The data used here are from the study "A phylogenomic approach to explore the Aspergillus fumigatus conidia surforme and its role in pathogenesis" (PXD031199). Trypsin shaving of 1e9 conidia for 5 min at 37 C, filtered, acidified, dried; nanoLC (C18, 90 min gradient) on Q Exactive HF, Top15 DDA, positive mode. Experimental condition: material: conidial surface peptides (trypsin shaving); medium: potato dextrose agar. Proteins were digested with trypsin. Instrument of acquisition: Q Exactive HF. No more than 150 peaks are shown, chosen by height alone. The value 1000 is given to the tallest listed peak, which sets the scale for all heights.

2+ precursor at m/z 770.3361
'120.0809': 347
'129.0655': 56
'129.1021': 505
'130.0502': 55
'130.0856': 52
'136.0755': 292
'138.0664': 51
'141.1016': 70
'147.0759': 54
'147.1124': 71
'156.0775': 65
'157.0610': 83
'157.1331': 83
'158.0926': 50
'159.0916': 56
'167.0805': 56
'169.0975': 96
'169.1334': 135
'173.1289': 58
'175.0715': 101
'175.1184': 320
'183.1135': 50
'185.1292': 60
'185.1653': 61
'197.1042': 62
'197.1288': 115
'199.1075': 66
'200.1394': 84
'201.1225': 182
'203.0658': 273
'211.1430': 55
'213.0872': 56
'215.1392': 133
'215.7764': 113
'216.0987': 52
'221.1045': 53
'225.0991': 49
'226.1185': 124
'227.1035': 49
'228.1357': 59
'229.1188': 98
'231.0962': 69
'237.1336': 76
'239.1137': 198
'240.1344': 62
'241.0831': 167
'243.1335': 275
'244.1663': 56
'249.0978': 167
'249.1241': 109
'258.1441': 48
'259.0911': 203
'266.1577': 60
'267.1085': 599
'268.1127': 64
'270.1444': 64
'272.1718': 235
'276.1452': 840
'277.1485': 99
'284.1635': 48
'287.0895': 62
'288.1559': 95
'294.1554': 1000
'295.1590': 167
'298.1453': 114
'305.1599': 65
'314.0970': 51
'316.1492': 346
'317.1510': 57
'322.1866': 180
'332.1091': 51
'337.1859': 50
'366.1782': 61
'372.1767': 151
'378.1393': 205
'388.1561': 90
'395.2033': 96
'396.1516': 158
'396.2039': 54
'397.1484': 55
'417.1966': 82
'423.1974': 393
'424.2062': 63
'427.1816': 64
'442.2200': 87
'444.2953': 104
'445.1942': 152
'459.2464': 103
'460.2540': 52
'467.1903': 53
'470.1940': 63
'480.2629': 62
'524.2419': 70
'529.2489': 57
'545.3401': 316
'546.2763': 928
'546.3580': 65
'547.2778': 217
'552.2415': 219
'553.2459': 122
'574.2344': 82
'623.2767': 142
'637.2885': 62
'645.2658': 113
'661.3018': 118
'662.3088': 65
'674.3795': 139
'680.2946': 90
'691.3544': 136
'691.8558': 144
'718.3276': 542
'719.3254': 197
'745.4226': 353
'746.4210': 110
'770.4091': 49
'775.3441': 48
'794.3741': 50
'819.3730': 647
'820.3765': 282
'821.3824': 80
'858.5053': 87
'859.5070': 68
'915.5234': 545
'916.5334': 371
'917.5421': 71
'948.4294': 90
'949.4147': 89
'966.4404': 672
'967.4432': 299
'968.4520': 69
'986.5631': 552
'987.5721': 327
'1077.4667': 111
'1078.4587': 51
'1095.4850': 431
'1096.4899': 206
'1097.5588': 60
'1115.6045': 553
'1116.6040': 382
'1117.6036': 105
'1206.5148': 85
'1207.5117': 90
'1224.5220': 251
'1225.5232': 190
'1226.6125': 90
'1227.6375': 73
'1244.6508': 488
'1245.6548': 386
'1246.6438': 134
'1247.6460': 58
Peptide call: SDIEEFTGDSHFR
Confidence: 99%
Next best: n/a
Modified residues: none | Monoisotopic mass: 1538.6638 Da | Mass error: -4.0 ppm | Intensity explained: 34% | Bonds covered: 11 of 12 | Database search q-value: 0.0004 | Neutral mass: 1538.658 Da | Stretches of unproven order: S1-D2
Peak identities: imm F = 120.0809; y1-NH3 = 158.0926; a2 = 175.0715; y1 = 175.1184; b2 = 203.0658; a3 = 288.1559; y2-NH3 = 305.1599; b3 = 316.1492; b3 isotope = 317.1510; y2 = 322.1866; internal IEE = 372.1767; internal GDSH = 397.1484; a4 = 417.1966; b4-H2O = 427.1816; y3-NH3 = 442.2200; b4 = 445.1942; y3 = 459.2464; y3 isotope = 460.2540; y4-NH3 = 529.2489; y4 = 546.2763; y4 isotope = 547.2778; b5 = 574.2344; y5 = 661.3018; y5 isotope = 662.3088; y6 = 718.3276; y6 isotope = 719.3254; y7 = 819.3730; y7 isotope = 820.3765; y7 2nd isotope = 821.3824; y8-H2O = 948.4294; y8-NH3 = 949.4147; y8 = 966.4404; y8 isotope = 967.4432; y8 2nd isotope = 968.4520; y9-H2O = 1077.4667; y9 = 1095.4850; y9 isotope = 1096.4899; y10-H2O = 1206.5148; y10-H2O isotope = 1207.5117; y10 = 1224.5220; y10 isotope = 1225.5232